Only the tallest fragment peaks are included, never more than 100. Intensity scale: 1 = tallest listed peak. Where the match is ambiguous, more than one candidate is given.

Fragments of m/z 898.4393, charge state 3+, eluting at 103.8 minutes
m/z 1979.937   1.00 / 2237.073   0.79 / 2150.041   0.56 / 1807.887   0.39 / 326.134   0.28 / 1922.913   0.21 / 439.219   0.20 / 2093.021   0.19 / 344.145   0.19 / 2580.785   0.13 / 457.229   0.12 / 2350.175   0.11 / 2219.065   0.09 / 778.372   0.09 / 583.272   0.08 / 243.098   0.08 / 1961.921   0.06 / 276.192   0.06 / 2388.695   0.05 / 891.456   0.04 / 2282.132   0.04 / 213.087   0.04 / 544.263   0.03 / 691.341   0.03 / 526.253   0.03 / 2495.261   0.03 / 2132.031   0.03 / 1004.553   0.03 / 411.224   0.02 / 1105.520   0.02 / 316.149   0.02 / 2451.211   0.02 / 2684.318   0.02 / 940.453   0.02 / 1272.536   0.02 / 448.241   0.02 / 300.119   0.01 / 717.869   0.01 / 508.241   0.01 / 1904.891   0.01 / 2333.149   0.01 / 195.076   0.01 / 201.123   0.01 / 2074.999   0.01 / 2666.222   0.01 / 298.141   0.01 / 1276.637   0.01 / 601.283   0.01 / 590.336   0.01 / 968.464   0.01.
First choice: (+42.01)-AETLSGLGDSGAASAAAVSSAASETGTRR - probable, 90%
Elemental formula: C107H181N35O46; Calculated mass: 2692.2900 Da; Precursor mass error: +2.3 ppm; Matched intensity: 87%; Backbone bonds with an ion: 10 of 28; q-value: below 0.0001; Observed mass: 2692.296 Da
Assigned peaks:
y22	1979.937
y25	2237.073
y24	2150.041
y20	1807.887
b3-H2O	326.134
y21	1922.913
b4-H2O	439.219
y23	2093.021
b3	344.145
b4	457.229
y26	2350.175
y25-H2O	2219.065
b6-H2O	583.272
b2	243.098
y22-H2O	1961.921
b5	544.263
b5-H2O	526.253
y24-H2O	2132.031
y11-NH3	1105.520
a3	316.149
y27	2451.211
y15++	717.869
y21-H2O	1904.891
y26-NH3	2333.149
internal LS	201.123
y23-H2O	2074.999
b6	601.283
y5	590.336

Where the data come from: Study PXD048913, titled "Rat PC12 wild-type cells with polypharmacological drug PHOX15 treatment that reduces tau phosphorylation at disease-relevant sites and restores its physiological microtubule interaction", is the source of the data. Species sampled: Rattus norvegicus. The enzyme used for digestion was trypsin. The instrument in this experiment was Q Exactive.